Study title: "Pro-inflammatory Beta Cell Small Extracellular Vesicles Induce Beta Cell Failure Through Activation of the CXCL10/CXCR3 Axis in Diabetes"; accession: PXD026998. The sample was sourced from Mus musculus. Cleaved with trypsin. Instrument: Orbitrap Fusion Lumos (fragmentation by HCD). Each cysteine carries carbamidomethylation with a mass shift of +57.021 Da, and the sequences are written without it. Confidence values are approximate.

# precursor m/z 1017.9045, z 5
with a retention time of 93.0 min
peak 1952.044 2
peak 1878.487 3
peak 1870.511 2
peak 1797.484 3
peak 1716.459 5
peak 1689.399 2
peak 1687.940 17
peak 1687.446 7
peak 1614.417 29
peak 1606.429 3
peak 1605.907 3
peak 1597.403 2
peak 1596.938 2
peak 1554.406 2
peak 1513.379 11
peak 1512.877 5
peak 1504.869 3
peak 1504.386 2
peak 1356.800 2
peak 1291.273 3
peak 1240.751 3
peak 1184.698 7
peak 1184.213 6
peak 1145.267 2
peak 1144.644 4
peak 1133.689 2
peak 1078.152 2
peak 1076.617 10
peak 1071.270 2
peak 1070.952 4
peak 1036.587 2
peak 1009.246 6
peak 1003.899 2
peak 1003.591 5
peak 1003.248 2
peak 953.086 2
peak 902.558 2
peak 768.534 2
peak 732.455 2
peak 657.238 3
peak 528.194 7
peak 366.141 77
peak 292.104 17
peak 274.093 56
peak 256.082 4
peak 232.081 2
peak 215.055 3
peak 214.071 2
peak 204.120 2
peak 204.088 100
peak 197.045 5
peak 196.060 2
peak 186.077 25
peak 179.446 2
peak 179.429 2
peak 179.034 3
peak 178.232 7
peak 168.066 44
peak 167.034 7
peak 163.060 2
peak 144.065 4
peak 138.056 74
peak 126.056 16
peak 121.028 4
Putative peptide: VTN[+2059.7349]ETLTLTFTVLQDIPVRDLKPAIVK isolated at M+1
Match probability: 0.90
Calculated mass: 5083.4620 Da
Matched intensity: 79%
Backbone bonds with an ion: 8 of 26
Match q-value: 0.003
Protein: Alpha-2-macroglobulin (A2M, Q7SIH1)
Species: Bos taurus
Peak labels:
peak 1952.044 2 ?
peak 1878.487 3 ?
peak 1870.511 2 ?
peak 1797.484 3 ?
peak 1716.459 5 ?
peak 1689.399 2 ?
peak 1687.940 17 Y1+Fuc++ isotope
peak 1687.446 7 Y1+Fuc++
peak 1614.417 29 Y1++
peak 1606.429 3 ?
peak 1605.907 3 ?
peak 1597.403 2 ?
peak 1596.938 2 ?
peak 1554.406 2 ?
peak 1513.379 11 Y0++ isotope
peak 1512.877 5 Y0++
peak 1504.869 3 ?
peak 1504.386 2 ?
peak 1356.800 2 ?
peak 1291.273 3 y23++
peak 1240.751 3 y22++
peak 1184.698 7 ?
peak 1184.213 6 y21++
peak 1145.267 2 ?
peak 1144.644 4 ?
peak 1133.689 2 y20++
peak 1078.152 2 ?
peak 1076.617 10 Y1+++
peak 1071.270 2 ?
peak 1070.952 4 ?
peak 1036.587 2 ?
peak 1009.246 6 ?
peak 1003.899 2 ?
peak 1003.591 5 ?
peak 1003.248 2 ?
peak 953.086 2 y17++
peak 902.558 2 y16++
peak 768.534 2 y7
peak 732.455 2 y13++
peak 657.238 3 oxonium HexHexNAcNeuAc
peak 528.194 7 oxonium Hex2HexNAc
peak 366.141 77 oxonium HexHexNAc
peak 292.104 17 oxonium NeuAc
peak 274.093 56 oxonium NeuAc-H2O
peak 256.082 4 ?
peak 232.081 2 ?
peak 215.055 3 ?
peak 214.071 2 ?
peak 204.120 2 ?
peak 204.088 100 oxonium HexNAc
peak 197.045 5 ?
peak 196.060 2 ?
peak 186.077 25 oxonium HexNAc-H2O
peak 179.446 2 ?
peak 179.429 2 ?
peak 179.034 3 ?
peak 178.232 7 ?
peak 168.066 44 oxonium HexNAc-2H2O
peak 167.034 7 ?
peak 163.060 2 ?
peak 144.065 4 oxonium HexNAc fragment
peak 138.056 74 oxonium HexNAc fragment
peak 126.056 16 ?
peak 121.028 4 ?